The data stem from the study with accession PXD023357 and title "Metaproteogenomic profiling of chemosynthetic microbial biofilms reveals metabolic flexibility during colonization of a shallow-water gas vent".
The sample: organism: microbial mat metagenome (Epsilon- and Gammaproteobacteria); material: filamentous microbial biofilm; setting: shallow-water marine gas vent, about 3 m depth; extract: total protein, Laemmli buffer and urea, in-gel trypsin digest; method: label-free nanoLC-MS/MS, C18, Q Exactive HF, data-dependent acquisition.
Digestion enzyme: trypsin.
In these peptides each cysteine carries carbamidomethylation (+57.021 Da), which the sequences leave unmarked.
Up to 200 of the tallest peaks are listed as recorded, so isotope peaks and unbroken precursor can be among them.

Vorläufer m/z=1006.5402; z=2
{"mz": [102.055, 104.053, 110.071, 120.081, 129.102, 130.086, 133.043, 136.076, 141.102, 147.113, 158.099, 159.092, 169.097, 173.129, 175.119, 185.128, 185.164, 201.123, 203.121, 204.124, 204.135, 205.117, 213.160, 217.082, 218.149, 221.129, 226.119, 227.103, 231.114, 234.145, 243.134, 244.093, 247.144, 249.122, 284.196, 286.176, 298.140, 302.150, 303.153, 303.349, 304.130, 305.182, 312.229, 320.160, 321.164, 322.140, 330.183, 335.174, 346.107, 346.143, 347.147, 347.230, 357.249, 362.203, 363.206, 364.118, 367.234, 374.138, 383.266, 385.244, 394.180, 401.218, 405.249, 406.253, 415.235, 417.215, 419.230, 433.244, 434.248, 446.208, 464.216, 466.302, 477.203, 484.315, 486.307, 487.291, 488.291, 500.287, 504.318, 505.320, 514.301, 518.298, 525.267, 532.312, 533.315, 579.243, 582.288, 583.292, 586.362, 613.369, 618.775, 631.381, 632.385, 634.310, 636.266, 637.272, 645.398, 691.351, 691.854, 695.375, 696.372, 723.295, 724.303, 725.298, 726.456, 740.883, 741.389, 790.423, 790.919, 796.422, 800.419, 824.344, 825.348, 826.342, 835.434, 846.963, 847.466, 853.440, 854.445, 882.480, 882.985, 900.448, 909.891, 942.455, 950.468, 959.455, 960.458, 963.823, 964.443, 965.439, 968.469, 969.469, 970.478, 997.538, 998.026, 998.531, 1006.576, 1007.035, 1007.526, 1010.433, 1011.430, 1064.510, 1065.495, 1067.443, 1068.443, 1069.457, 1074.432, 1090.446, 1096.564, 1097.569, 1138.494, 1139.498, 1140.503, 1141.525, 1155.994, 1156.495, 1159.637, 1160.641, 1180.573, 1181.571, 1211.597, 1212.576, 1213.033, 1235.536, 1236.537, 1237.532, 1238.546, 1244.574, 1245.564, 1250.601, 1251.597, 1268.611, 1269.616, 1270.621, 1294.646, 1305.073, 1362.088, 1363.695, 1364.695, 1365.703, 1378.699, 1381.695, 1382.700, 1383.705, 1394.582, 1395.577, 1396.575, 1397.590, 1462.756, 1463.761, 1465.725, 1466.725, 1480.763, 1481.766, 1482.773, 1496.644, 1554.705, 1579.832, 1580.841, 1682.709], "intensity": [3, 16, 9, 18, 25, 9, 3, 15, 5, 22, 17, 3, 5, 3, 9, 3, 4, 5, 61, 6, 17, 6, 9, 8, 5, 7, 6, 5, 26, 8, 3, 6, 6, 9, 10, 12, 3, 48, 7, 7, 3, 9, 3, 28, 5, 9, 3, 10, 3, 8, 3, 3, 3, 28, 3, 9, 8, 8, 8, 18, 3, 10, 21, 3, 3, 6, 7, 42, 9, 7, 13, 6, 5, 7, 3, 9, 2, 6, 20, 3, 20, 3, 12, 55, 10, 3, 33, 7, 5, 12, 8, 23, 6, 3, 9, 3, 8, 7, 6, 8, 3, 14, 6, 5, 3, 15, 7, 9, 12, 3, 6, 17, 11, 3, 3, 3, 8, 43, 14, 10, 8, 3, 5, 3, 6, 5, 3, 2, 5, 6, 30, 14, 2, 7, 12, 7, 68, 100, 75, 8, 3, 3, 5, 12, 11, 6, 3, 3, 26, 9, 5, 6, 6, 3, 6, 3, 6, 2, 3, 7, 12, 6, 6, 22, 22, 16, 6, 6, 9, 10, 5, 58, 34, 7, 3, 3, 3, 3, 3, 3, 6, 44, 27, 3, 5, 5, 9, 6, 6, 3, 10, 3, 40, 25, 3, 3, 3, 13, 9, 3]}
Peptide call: FTALVVIGDKN[Deamidated]GTIGYGTGK 0.99
Modifications: deamidation on N11; Calculated mass: 2011.0626 Da; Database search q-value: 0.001; Neutral mass: 2011.066 Da; Residues the ladder does not order: F1-T2
Peak labels:
- F immonium, 120.081
- y1-H2O, 129.102
- y1-NH3, 130.086
- Y immonium, 136.076
- y1, 147.113
- int. AL, 185.128
- int. LV-CO, 185.164
- y2, 204.135
- int. LV, 213.160
- a2, 221.129
- b2-H2O, 231.114
- b2, 249.122
- int. ALV, 284.196
- int. TAL, 286.176
- b3-H2O, 302.150
- b3-H2O M+1, 303.153
- int. YGT-H2O, 304.130
- y3, 305.182
- int. LVV, 312.229
- b3, 320.160
- b3 M+1, 321.164
- int. YGT, 322.140
- y4, 362.203
- y4 M+1, 363.206
- int. ALVV, 383.266
- int. TALV, 385.244
- a4, 405.249
- a4 M+1, 406.253
- b4-H2O, 415.235
- b4, 433.244
- b4 M+1, 434.248
- a5, 504.318
- a5 M+1, 505.320
- b5-H2O, 514.301
- y5, 525.267
- b5, 532.312
- b5 M+1, 533.315
- y6, 582.288
- y6 M+1, 583.292
- b6-H2O, 613.369
- b6, 631.381
- b6 M+1, 632.385
- y14++, 691.351
- y14++ M+1, 691.854
- y7, 695.375
- y7 M+1, 696.372
- b7-H2O, 726.456
- y15++, 740.883
- y15++ M+1, 741.389
- y16++, 790.423
- y16++ M+1, 790.919
- y8, 796.422
- y9-H2O, 835.434
- y17++, 846.963
- y9, 853.440
- y9 M+1, 854.445
- y18++, 882.480
- y18++ M+1, 882.985
- y10, 968.469
- y10 M+1, 969.469
- y10 M+2, 970.478
- prec-H2O++, 997.538
- prec-NH3++, 998.026
- prec-NH3++ M+1, 998.531
- y11, 1096.564
- y11 M+1, 1097.569
- b11, 1159.637
- b11 M+1, 1160.641
- y12, 1211.597
- y13-H2O, 1250.601
- y13-H2O M+1, 1251.597
- y13, 1268.611
- y13 M+1, 1269.616
- y13 M+2, 1270.621
- y14-H2O, 1363.695
- y14-H2O M+1, 1364.695
- y14-H2O M+2, 1365.703
- y14, 1381.695
- y14 M+1, 1382.700
- y14 M+2, 1383.705
- y15-H2O, 1462.756
- y15-H2O M+1, 1463.761
- y15, 1480.763
- y15 M+1, 1481.766
- y15 M+2, 1482.773
- y16, 1579.832
- y16 M+1, 1580.841